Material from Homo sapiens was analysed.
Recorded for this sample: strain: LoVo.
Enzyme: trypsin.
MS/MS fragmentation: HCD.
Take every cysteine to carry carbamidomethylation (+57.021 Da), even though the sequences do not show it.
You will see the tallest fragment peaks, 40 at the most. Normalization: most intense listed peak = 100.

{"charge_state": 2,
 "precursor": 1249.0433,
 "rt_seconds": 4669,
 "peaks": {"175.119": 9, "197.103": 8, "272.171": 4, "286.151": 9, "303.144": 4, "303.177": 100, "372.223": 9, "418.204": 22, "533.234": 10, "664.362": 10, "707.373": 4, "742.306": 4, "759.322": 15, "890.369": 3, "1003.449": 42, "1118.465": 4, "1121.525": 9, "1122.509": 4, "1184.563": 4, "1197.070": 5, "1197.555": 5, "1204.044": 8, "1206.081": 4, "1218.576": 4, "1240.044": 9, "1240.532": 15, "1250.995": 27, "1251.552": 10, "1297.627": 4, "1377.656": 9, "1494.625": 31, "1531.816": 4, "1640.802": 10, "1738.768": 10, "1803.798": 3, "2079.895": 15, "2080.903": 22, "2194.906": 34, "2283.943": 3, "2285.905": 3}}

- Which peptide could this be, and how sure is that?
  GRPYGYPAVCEEDLMPEDDQR [confident, 99%]

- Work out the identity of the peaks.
  y1 at 175.119, y2 at 303.177, y3 at 418.204, y4 at 533.234, y6 at 759.322, y7 at 890.369, y8 at 1003.449, y9 at 1118.465, y19 at 2283.943, b10 at 1121.525, b13 at 1494.625, b15 at 1738.768, b18 at 2079.895, b19 at 2194.906, y2-17 at 286.151, y6-17 at 742.306, b2-17 at 197.103, prec-18^2 at 1240.044, prec-17^2 at 1240.532, b18 iso1 at 2080.903

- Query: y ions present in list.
  y1, y2, y3, y4, y6, y7, y8, y9 and y19.

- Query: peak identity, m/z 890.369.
  m/z 890.369 is labelled y7, which refers to the last 7 residues (MPEDDQR), charge 1+.

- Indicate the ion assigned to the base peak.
  The m/z 303.177 peak is y2, meaning the last 2 residues (QR), charge 1+.

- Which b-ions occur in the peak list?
  b10, b13, b15, b18 and b19.